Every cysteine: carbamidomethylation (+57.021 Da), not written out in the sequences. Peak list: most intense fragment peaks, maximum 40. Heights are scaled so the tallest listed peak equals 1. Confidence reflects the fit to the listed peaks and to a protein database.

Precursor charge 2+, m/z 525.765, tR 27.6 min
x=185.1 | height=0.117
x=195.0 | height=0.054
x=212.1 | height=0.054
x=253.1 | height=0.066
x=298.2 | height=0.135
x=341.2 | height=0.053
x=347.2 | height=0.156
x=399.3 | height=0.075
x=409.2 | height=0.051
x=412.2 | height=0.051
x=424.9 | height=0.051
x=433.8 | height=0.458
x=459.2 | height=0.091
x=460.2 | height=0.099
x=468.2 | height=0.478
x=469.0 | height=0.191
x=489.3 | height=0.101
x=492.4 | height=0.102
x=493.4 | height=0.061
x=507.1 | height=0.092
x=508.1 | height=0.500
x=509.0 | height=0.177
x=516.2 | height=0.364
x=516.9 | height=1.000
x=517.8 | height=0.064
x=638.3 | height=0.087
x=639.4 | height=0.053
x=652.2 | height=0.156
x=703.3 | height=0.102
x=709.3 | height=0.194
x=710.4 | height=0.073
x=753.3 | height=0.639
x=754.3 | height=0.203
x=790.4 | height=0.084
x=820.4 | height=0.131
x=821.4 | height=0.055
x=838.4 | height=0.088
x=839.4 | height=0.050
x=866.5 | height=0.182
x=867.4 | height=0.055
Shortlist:
1) ALITQDM(ox)SR (99%)
Modifications: oxidation on M7 | Elemental formula: C42H75N13O16S | Share of listed intensity explained: 47% | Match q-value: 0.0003 | Precursor neutral mass: 1049.515 Da | Order not fixed by the main ion series: A1-L2, Q5-D6, M7-R9
Fragment assignments: 516.9 p-H2O²⁺, 753.3 y6, 433.8 y7²⁺, 754.3 y6 13C, 866.5 y7, 652.2 y5, 298.2 b3, 185.1 b2, 507.1 y4-NH3, 399.3 b4, 867.4 y7 13C, 424.9 y7-H2O²⁺, 409.2 y3

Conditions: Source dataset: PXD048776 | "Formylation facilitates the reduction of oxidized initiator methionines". Origin (species): Escherichia coli. Sample conditions: method: C18 nanoLC, Orbitrap Fusion Lumos, positive mode, DDA CID. The digest was prepared with trypsin. Fragmentation was carried out by CID. MS2 resolution: low (0.5 m/z tolerance).